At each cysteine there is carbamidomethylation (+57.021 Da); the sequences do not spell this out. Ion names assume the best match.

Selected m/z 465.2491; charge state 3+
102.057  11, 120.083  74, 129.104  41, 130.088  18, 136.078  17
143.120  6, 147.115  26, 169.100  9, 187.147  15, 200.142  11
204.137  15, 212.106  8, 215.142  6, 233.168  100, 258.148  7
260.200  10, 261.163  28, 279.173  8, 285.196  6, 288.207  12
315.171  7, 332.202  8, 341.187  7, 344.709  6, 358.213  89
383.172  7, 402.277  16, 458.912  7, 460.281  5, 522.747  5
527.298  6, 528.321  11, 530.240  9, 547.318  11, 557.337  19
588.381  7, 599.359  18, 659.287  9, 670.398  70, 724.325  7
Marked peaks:
147.115 y_1 +K
460.281 y_4 +AIE
557.337 y_5 +P
279.173 y_5 2+
724.325 b_6
129.104 y_1-H2O
130.088 y_1-NH3
258.148 y_2-H2O
102.057 imm(E)
136.078 imm(Y)
Call: TTDKDYLPAIEK
Estimated confidence: high
Modifications: none; Chemical formula: C62H100N14O22; Theoretical neutral mass: 1392.7137 Da; Mass error: +8.5 ppm; Matched intensity: 21%; Bond coverage: 4 of 11; Protein: Pyruvate kinase (pyk, A0A2R8A0K1); Precursor neutral mass: 1392.725 Da
Probable co-eluting peptide: FIAAGIPNK (2+), giving b_2 261.163, b_3 332.202, y_3 358.213, y_5 528.321, y_6 599.359, b_7 670.398

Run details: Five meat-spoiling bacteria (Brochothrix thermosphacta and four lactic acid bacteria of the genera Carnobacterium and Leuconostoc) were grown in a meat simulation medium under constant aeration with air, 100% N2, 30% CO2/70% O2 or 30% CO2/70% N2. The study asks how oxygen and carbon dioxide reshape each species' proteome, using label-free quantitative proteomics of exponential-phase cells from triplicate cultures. Sample conditions: material: bacterial cells; medium: meat simulation medium; time: exponential growth phase. Cleavage enzyme: trypsin. The mass spectrometer used was Q Exactive HF-X, with HCD as the fragmentation method.